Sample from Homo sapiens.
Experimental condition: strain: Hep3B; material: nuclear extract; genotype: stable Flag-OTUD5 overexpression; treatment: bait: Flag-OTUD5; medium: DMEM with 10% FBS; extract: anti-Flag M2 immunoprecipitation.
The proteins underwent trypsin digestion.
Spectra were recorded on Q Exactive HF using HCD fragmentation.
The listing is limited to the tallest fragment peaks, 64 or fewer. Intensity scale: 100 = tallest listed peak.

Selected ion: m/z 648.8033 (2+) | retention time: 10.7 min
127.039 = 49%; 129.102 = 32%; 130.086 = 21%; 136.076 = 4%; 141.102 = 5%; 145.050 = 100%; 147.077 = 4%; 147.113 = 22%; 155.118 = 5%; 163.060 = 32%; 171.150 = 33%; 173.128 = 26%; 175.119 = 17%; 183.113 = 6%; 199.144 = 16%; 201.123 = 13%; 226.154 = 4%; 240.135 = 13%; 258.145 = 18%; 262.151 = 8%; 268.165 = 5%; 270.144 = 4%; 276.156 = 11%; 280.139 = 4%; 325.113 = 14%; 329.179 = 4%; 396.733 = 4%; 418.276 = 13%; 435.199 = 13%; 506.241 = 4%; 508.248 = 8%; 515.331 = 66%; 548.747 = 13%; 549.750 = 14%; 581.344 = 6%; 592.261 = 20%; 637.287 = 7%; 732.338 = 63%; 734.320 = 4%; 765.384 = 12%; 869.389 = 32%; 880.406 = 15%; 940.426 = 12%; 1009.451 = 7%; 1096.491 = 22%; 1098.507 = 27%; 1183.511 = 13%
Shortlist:
- LSSEDKETMEK	0.99
Precursor error: +0.4 ppm
Matched intensity: 32%
Backbone bonds with an ion: 9 of 10
Protein match: Endoplasmic reticulum chaperone BiP (HSPA5, P11021)
Organism: Homo sapiens
Order taken from the database: T8-M9
Explained peaks:
129.102: y1-H2O+
130.086: y1-NH3+
147.113: y1+
173.128: a2+
183.113: b2-H2O+
201.123: b2+
258.145: y2-H2O+
270.144: b3-H2O+
276.156: y2+
508.248: y4+
548.747: y9++
592.261: y10++
637.287: y5+
765.384: y6+
880.406: y7+
1009.451: y8+
1096.491: y9+
1183.511: y10+